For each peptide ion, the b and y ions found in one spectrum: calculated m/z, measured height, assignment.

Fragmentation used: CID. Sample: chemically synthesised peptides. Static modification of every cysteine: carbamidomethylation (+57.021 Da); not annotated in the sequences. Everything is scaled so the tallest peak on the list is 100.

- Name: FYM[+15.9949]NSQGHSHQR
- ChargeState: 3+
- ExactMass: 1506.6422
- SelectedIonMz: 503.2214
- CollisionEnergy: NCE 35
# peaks
MZ: 599.263, rel: 100, assignment: y(10)²⁺
MZ: 680.794, rel: 32, assignment: y(11)²⁺
MZ: 525.745, rel: 32, assignment: y(9)²⁺
MZ: 491.198, rel: 16, assignment: b(8)²⁺
MZ: 311.139, rel: 11, assignment: b(2)
MZ: 468.723, rel: 8, assignment: y(8)²⁺
MZ: 527.268, rel: 5, assignment: y(4)
MZ: 458.174, rel: 4, assignment: b(3)
MZ: 361.178, rel: 4, assignment: y(6)²⁺
MZ: 440.236, rel: 2, assignment: y(3)
MZ: 332.667, rel: 2, assignment: y(5)²⁺
MZ: 572.217, rel: 2, assignment: b(4)
MZ: 303.178, rel: 2, assignment: y(2)
MZ: 667.273, rel: 1, assignment: b(11)²⁺
MZ: 603.243, rel: 1, assignment: b(10)²⁺
MZ: 721.349, rel: 1, assignment: y(6)
MZ: 664.327, rel: 1, assignment: y(5)
MZ: 534.714, rel: 1, assignment: b(9)²⁺
MZ: 787.308, rel: 1, assignment: b(6)
MZ: 936.439, rel: 1, assignment: y(8)
MZ: 659.249, rel: 1, assignment: b(5)
MZ: 264.138, rel: 1, assignment: y(4)²⁺
MZ: 175.119, rel: 1, assignment: y(1)
MZ: 1068.420, rel: 1, assignment: b(9)
MZ: 1050.482, rel: 1, assignment: y(9)
MZ: 981.388, rel: 1, assignment: b(8)
MZ: 849.407, rel: 1, assignment: y(7)
MZ: 1197.518, rel: 1, assignment: y(10)

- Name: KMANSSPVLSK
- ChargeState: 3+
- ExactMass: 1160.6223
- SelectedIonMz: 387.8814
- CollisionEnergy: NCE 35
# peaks
MZ: 543.350, rel: 100, assignment: y(5)
MZ: 272.179, rel: 38, assignment: y(5)²⁺
MZ: 310.147, rel: 33, assignment: b(6)²⁺
MZ: 619.287, rel: 12, assignment: b(6)
MZ: 147.113, rel: 11, assignment: y(1)
MZ: 416.232, rel: 7, assignment: y(8)²⁺
MZ: 532.255, rel: 6, assignment: b(5)
MZ: 517.271, rel: 6, assignment: y(10)²⁺
MZ: 347.229, rel: 5, assignment: y(3)
MZ: 234.145, rel: 5, assignment: y(2)
MZ: 446.297, rel: 5, assignment: y(4)
MZ: 331.180, rel: 4, assignment: b(3)
MZ: 358.673, rel: 4, assignment: b(7)²⁺
MZ: 359.211, rel: 4, assignment: y(7)²⁺
MZ: 260.143, rel: 4, assignment: b(2)
MZ: 445.223, rel: 3, assignment: b(4)
MZ: 508.266, rel: 3, assignment: b(10)²⁺
MZ: 464.750, rel: 3, assignment: b(9)²⁺
MZ: 408.208, rel: 3, assignment: b(8)²⁺
MZ: 315.695, rel: 3, assignment: y(6)²⁺
MZ: 630.382, rel: 2, assignment: y(6)
MZ: 223.115, rel: 2, assignment: b(4)²⁺
MZ: 174.118, rel: 1, assignment: y(3)²⁺
MZ: 166.094, rel: 1, assignment: b(3)²⁺
MZ: 717.414, rel: 1, assignment: y(7)
MZ: 815.408, rel: 1, assignment: b(8)
MZ: 831.457, rel: 1, assignment: y(8)
MZ: 902.494, rel: 1, assignment: y(9)

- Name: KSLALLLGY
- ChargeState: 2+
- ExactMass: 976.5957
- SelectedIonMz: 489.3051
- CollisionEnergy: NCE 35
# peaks
MZ: 739.508, rel: 100, assignment: b(7)
MZ: 513.340, rel: 91, assignment: b(5)
MZ: 465.271, rel: 83, assignment: y(4)
MZ: 239.103, rel: 61, assignment: y(2)
MZ: 626.424, rel: 49, assignment: b(6)
MZ: 796.529, rel: 42, assignment: b(8)
MZ: 352.187, rel: 35, assignment: y(3)
MZ: 182.081, rel: 29, assignment: y(1)
MZ: 400.255, rel: 20, assignment: b(4)
MZ: 578.355, rel: 18, assignment: y(5)
MZ: 398.768, rel: 7, assignment: b(8)²⁺
MZ: 649.392, rel: 5, assignment: y(6)
MZ: 329.218, rel: 4, assignment: b(3)
MZ: 370.257, rel: 2, assignment: b(7)²⁺
MZ: 762.476, rel: 1, assignment: y(7)
MZ: 216.134, rel: 1, assignment: b(2)
MZ: 313.715, rel: 1, assignment: b(6)²⁺
MZ: 849.508, rel: 1, assignment: y(8)

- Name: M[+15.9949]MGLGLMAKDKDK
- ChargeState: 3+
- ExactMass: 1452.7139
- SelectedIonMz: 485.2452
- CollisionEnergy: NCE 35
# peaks
MZ: 588.326, rel: 100, assignment: y(11)²⁺
MZ: 449.189, rel: 43, assignment: b(4)
MZ: 653.846, rel: 41, assignment: y(12)²⁺
MZ: 654.311, rel: 41, assignment: b(12)²⁺
MZ: 559.816, rel: 14, assignment: y(10)²⁺
MZ: 503.273, rel: 14, assignment: y(9)²⁺
MZ: 279.083, rel: 12, assignment: b(2)
MZ: 596.798, rel: 7, assignment: b(11)²⁺
MZ: 390.235, rel: 5, assignment: y(3)
MZ: 505.262, rel: 5, assignment: y(4)
MZ: 336.105, rel: 5, assignment: b(3)
MZ: 262.140, rel: 4, assignment: y(2)
MZ: 619.294, rel: 4, assignment: b(6)
MZ: 750.335, rel: 3, assignment: b(7)
MZ: 418.221, rel: 3, assignment: y(7)²⁺
MZ: 633.357, rel: 3, assignment: y(5)
MZ: 704.394, rel: 3, assignment: y(6)
MZ: 532.750, rel: 3, assignment: b(10)²⁺
MZ: 352.701, rel: 2, assignment: y(6)²⁺
MZ: 506.210, rel: 2, assignment: b(5)
MZ: 147.113, rel: 2, assignment: y(1)
MZ: 835.434, rel: 1, assignment: y(7)
MZ: 821.372, rel: 1, assignment: b(8)
MZ: 317.182, rel: 1, assignment: y(5)²⁺
MZ: 253.134, rel: 1, assignment: y(4)²⁺
MZ: 1064.494, rel: 1, assignment: b(10)
MZ: 1005.540, rel: 1, assignment: y(9)
MZ: 949.467, rel: 1, assignment: b(9)
MZ: 195.621, rel: 1, assignment: y(3)²⁺
MZ: 1118.624, rel: 1, assignment: y(10)
MZ: 948.518, rel: 1, assignment: y(8)
MZ: 1175.645, rel: 1, assignment: y(11)
MZ: 1192.589, rel: 1, assignment: b(11)

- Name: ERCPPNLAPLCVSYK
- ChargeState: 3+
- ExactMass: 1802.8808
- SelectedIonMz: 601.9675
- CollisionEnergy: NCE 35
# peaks
MZ: 469.729, rel: 100, assignment: b(8)²⁺
MZ: 866.444, rel: 61, assignment: y(7)
MZ: 433.726, rel: 32, assignment: y(7)²⁺
MZ: 867.414, rel: 24, assignment: b(7)
MZ: 434.211, rel: 20, assignment: b(7)²⁺
MZ: 938.451, rel: 16, assignment: b(8)
MZ: 937.481, rel: 3, assignment: y(8)
MZ: 469.244, rel: 3, assignment: y(8)²⁺
MZ: 656.307, rel: 2, assignment: y(5)
MZ: 704.347, rel: 2, assignment: b(12)²⁺
MZ: 747.863, rel: 1, assignment: b(13)²⁺
MZ: 397.208, rel: 1, assignment: y(3)
MZ: 759.876, rel: 1, assignment: y(13)²⁺
MZ: 754.330, rel: 1, assignment: b(6)
MZ: 829.395, rel: 1, assignment: b(14)²⁺
MZ: 518.256, rel: 1, assignment: b(9)²⁺
MZ: 1050.565, rel: 1, assignment: y(9)
MZ: 525.786, rel: 1, assignment: y(9)²⁺
MZ: 837.926, rel: 1, assignment: y(14)²⁺
MZ: 496.277, rel: 1, assignment: y(4)
MZ: 769.391, rel: 1, assignment: y(6)
MZ: 286.151, rel: 1, assignment: b(2)
MZ: 377.669, rel: 1, assignment: b(6)²⁺
MZ: 679.860, rel: 1, assignment: y(12)²⁺
MZ: 446.182, rel: 1, assignment: b(3)
MZ: 543.234, rel: 1, assignment: b(4)
MZ: 582.808, rel: 1, assignment: y(10)²⁺
MZ: 310.176, rel: 1, assignment: y(2)
MZ: 631.334, rel: 1, assignment: y(11)²⁺
MZ: 654.813, rel: 1, assignment: b(11)²⁺
MZ: 199.108, rel: 1, assignment: y(3)²⁺
MZ: 272.121, rel: 1, assignment: b(4)²⁺
MZ: 640.287, rel: 1, assignment: b(5)
MZ: 385.199, rel: 1, assignment: y(6)²⁺
MZ: 320.647, rel: 1, assignment: b(5)²⁺
MZ: 328.657, rel: 1, assignment: y(5)²⁺
MZ: 1164.608, rel: 1, assignment: y(10)
MZ: 1035.504, rel: 1, assignment: b(9)

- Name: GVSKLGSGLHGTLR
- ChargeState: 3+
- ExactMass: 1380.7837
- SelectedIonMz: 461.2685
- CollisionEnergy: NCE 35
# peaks
MZ: 505.791, rel: 100, assignment: y(10)²⁺
MZ: 613.354, rel: 76, assignment: y(12)²⁺
MZ: 446.272, rel: 63, assignment: y(4)
MZ: 449.249, rel: 57, assignment: y(9)²⁺
MZ: 292.169, rel: 43, assignment: y(5)²⁺
MZ: 569.838, rel: 21, assignment: y(11)²⁺
MZ: 583.331, rel: 19, assignment: y(5)
MZ: 604.343, rel: 16, assignment: b(13)²⁺
MZ: 799.467, rel: 15, assignment: b(9)
MZ: 497.277, rel: 13, assignment: b(11)²⁺
MZ: 420.738, rel: 10, assignment: y(8)²⁺
MZ: 485.308, rel: 9, assignment: b(5)
MZ: 686.383, rel: 7, assignment: b(8)
MZ: 157.097, rel: 5, assignment: b(2)
MZ: 389.251, rel: 5, assignment: y(3)
MZ: 377.222, rel: 5, assignment: y(7)²⁺
MZ: 468.767, rel: 4, assignment: b(10)²⁺
MZ: 175.119, rel: 3, assignment: y(1)
MZ: 372.224, rel: 3, assignment: b(4)
MZ: 897.490, rel: 3, assignment: y(9)
MZ: 1010.574, rel: 2, assignment: y(10)
MZ: 288.203, rel: 2, assignment: y(2)
MZ: 542.330, rel: 2, assignment: b(6)
MZ: 244.129, rel: 2, assignment: b(3)
MZ: 547.801, rel: 2, assignment: b(12)²⁺
MZ: 348.711, rel: 2, assignment: y(6)²⁺
MZ: 753.437, rel: 2, assignment: y(7)
MZ: 315.184, rel: 1, assignment: b(7)²⁺
MZ: 629.362, rel: 1, assignment: b(7)
MZ: 840.469, rel: 1, assignment: y(8)
MZ: 696.415, rel: 1, assignment: y(6)
MZ: 195.129, rel: 1, assignment: y(3)²⁺
MZ: 993.548, rel: 1, assignment: b(11)

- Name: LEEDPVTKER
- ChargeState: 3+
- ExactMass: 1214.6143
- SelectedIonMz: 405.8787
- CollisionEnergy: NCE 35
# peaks
MZ: 487.251, rel: 100, assignment: y(8)²⁺
MZ: 365.216, rel: 35, assignment: y(6)²⁺
MZ: 551.772, rel: 19, assignment: y(9)²⁺
MZ: 243.134, rel: 14, assignment: b(2)
MZ: 422.730, rel: 4, assignment: y(7)²⁺
MZ: 533.304, rel: 3, assignment: y(4)
MZ: 729.425, rel: 1, assignment: y(6)
MZ: 584.256, rel: 1, assignment: b(5)
MZ: 372.177, rel: 1, assignment: b(3)
MZ: 267.156, rel: 1, assignment: y(4)²⁺
MZ: 175.119, rel: 1, assignment: y(1)
MZ: 432.257, rel: 1, assignment: y(3)
MZ: 304.162, rel: 1, assignment: y(2)
MZ: 521.259, rel: 1, assignment: b(9)²⁺
MZ: 632.373, rel: 1, assignment: y(5)
MZ: 683.325, rel: 1, assignment: b(6)
MZ: 316.690, rel: 1, assignment: y(5)²⁺
MZ: 844.452, rel: 1, assignment: y(7)
MZ: 784.372, rel: 1, assignment: b(7)
MZ: 456.737, rel: 1, assignment: b(8)²⁺
MZ: 973.495, rel: 1, assignment: y(8)

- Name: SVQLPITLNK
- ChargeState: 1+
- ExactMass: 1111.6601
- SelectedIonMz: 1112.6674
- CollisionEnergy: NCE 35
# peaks
MZ: 685.424, rel: 100, assignment: y(6)
MZ: 475.287, rel: 24, assignment: y(4)
MZ: 798.508, rel: 24, assignment: y(7)
MZ: 852.519, rel: 12, assignment: b(8)
MZ: 739.435, rel: 8, assignment: b(7)
MZ: 926.567, rel: 6, assignment: y(8)
MZ: 966.562, rel: 5, assignment: b(9)
MZ: 638.387, rel: 4, assignment: b(6)
MZ: 525.303, rel: 3, assignment: b(5)
MZ: 374.240, rel: 3, assignment: y(3)
MZ: 428.250, rel: 1, assignment: b(4)

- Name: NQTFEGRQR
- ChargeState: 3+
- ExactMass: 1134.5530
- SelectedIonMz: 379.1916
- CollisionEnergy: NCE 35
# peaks
MZ: 447.233, rel: 100, assignment: y(7)²⁺
MZ: 511.262, rel: 28, assignment: y(8)²⁺
MZ: 396.709, rel: 21, assignment: y(6)²⁺
MZ: 243.109, rel: 18, assignment: b(2)
MZ: 258.654, rel: 12, assignment: y(4)²⁺
MZ: 481.228, rel: 8, assignment: b(8)²⁺
MZ: 516.300, rel: 8, assignment: y(4)
MZ: 175.119, rel: 7, assignment: y(1)
MZ: 344.156, rel: 4, assignment: b(3)
MZ: 323.175, rel: 4, assignment: y(5)²⁺
MZ: 491.225, rel: 4, assignment: b(4)
MZ: 459.279, rel: 3, assignment: y(3)
MZ: 303.178, rel: 3, assignment: y(2)
MZ: 417.199, rel: 2, assignment: b(7)²⁺
MZ: 620.267, rel: 1, assignment: b(5)
MZ: 152.092, rel: 1, assignment: y(2)²⁺
MZ: 230.143, rel: 1, assignment: y(3)²⁺
MZ: 645.343, rel: 1, assignment: y(5)

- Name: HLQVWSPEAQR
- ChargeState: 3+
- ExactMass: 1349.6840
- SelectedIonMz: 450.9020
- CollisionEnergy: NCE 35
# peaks
MZ: 300.659, rel: 100, assignment: y(5)²⁺
MZ: 600.310, rel: 46, assignment: y(5)
MZ: 376.198, rel: 43, assignment: b(6)²⁺
MZ: 751.389, rel: 32, assignment: b(6)
MZ: 332.682, rel: 27, assignment: b(5)²⁺
MZ: 344.175, rel: 21, assignment: y(6)²⁺
MZ: 687.342, rel: 16, assignment: y(6)
MZ: 478.277, rel: 15, assignment: b(4)
MZ: 664.357, rel: 14, assignment: b(5)
MZ: 374.215, rel: 8, assignment: y(3)
MZ: 437.214, rel: 6, assignment: y(7)²⁺
MZ: 503.257, rel: 5, assignment: y(4)
MZ: 303.178, rel: 3, assignment: y(2)
MZ: 251.150, rel: 3, assignment: b(2)
MZ: 379.209, rel: 3, assignment: b(3)
MZ: 175.119, rel: 2, assignment: y(1)
MZ: 489.246, rel: 2, assignment: b(8)²⁺
MZ: 524.764, rel: 2, assignment: b(9)²⁺
MZ: 424.724, rel: 2, assignment: b(7)²⁺
MZ: 607.320, rel: 1, assignment: y(10)²⁺
MZ: 588.793, rel: 1, assignment: b(10)²⁺
MZ: 550.778, rel: 1, assignment: y(9)²⁺
MZ: 252.132, rel: 1, assignment: y(4)²⁺
MZ: 873.421, rel: 1, assignment: y(7)
MZ: 239.642, rel: 1, assignment: b(4)²⁺
MZ: 190.108, rel: 1, assignment: b(3)²⁺
MZ: 848.441, rel: 1, assignment: b(7)
MZ: 977.484, rel: 1, assignment: b(8)
MZ: 1048.521, rel: 1, assignment: b(9)

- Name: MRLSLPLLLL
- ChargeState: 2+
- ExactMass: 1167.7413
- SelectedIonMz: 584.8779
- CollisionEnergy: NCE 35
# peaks
MZ: 358.270, rel: 100, assignment: y(3)
MZ: 471.354, rel: 65, assignment: y(4)
MZ: 245.186, rel: 37, assignment: y(2)
MZ: 519.331, rel: 31, assignment: b(9)²⁺
MZ: 519.358, rel: 31, assignment: y(9)²⁺
MZ: 462.789, rel: 7, assignment: b(8)²⁺
MZ: 924.570, rel: 6, assignment: b(8)
MZ: 568.407, rel: 6, assignment: y(5)
MZ: 601.349, rel: 2, assignment: b(5)
MZ: 811.486, rel: 2, assignment: b(7)
MZ: 1037.654, rel: 1, assignment: b(9)
MZ: 1037.708, rel: 1, assignment: y(9)
MZ: 288.149, rel: 1, assignment: b(2)
MZ: 488.265, rel: 1, assignment: b(4)
MZ: 401.233, rel: 1, assignment: b(3)
MZ: 301.178, rel: 1, assignment: b(5)²⁺
MZ: 406.247, rel: 1, assignment: b(7)²⁺
MZ: 881.607, rel: 1, assignment: y(8)
MZ: 681.491, rel: 1, assignment: y(6)
MZ: 698.402, rel: 1, assignment: b(6)
MZ: 768.523, rel: 1, assignment: y(7)

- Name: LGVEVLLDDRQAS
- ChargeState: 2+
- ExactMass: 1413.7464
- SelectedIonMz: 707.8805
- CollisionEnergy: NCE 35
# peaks
MZ: 655.359, rel: 100, assignment: b(12)²⁺
MZ: 619.841, rel: 67, assignment: b(11)²⁺
MZ: 804.385, rel: 60, assignment: y(7)
MZ: 917.469, rel: 53, assignment: y(8)
MZ: 691.301, rel: 49, assignment: y(6)
MZ: 611.376, rel: 38, assignment: b(6)
MZ: 498.292, rel: 20, assignment: b(5)
MZ: 576.274, rel: 20, assignment: y(5)
MZ: 724.460, rel: 18, assignment: b(7)
MZ: 1016.537, rel: 17, assignment: y(9)
MZ: 1110.615, rel: 14, assignment: b(10)
MZ: 839.487, rel: 13, assignment: b(8)
MZ: 399.224, rel: 10, assignment: b(4)
MZ: 461.247, rel: 9, assignment: y(4)
MZ: 1145.580, rel: 8, assignment: y(10)
MZ: 954.514, rel: 7, assignment: b(9)
MZ: 1238.674, rel: 6, assignment: b(11)
MZ: 555.811, rel: 4, assignment: b(10)²⁺
MZ: 270.181, rel: 2, assignment: b(3)
MZ: 622.828, rel: 2, assignment: y(11)²⁺
MZ: 651.338, rel: 2, assignment: y(12)²⁺
MZ: 305.146, rel: 1, assignment: y(3)
MZ: 573.293, rel: 1, assignment: y(10)²⁺
MZ: 508.772, rel: 1, assignment: y(9)²⁺
MZ: 1301.670, rel: 1, assignment: y(12)
MZ: 1244.648, rel: 1, assignment: y(11)
MZ: 1309.711, rel: 1, assignment: b(12)
MZ: 459.238, rel: 1, assignment: y(8)²⁺

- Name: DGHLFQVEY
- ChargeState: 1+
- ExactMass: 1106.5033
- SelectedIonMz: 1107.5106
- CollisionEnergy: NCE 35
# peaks
MZ: 797.394, rel: 100, assignment: b(7)
MZ: 926.437, rel: 89, assignment: b(8)
MZ: 698.326, rel: 48, assignment: b(6)
MZ: 570.267, rel: 24, assignment: b(5)
MZ: 935.462, rel: 18, assignment: y(7)
MZ: 423.199, rel: 13, assignment: b(4)
MZ: 992.484, rel: 7, assignment: y(8)
MZ: 798.403, rel: 5, assignment: y(6)
MZ: 685.319, rel: 3, assignment: y(5)
MZ: 310.115, rel: 1, assignment: b(3)
MZ: 410.192, rel: 1, assignment: y(3)
MZ: 538.251, rel: 1, assignment: y(4)
MZ: 311.124, rel: 1, assignment: y(2)